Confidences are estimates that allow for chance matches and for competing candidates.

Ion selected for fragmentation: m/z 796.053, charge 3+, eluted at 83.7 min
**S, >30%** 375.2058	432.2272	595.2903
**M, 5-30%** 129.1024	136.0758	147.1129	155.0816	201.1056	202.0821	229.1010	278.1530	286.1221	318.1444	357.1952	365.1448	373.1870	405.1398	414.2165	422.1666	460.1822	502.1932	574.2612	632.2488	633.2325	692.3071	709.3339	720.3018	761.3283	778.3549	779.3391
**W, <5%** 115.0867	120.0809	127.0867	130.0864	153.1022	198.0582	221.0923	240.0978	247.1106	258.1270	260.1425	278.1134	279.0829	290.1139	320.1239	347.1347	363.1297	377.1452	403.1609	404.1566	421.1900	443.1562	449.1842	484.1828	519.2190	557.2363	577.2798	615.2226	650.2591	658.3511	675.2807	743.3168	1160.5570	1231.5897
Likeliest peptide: M[Oxidation]MILYC[Carbamidomethyl]TLLASAQSEPEKER
Match probability: 45%
Competing matches: MM[Oxidation]ILYC[Carbamidomethyl]TLLASAQSEPEKER - 15%
Observed mass: 2385.137 Da
Assigned peaks (top candidate):
m/z 658.3511: y(5)
m/z 1160.5570: y(10)
m/z 1231.5897: y(11)
m/z 279.0829: b(2)
m/z 136.0758: immonium Y

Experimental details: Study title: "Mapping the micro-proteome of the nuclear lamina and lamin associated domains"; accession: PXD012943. Species sampled: Mus musculus. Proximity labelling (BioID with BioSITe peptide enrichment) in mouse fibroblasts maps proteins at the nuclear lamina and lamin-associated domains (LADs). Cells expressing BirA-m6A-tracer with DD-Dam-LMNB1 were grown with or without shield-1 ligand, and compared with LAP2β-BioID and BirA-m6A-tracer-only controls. Protein cleavage by trypsin. Instrument = LTQ Orbitrap; fragmentation = HCD.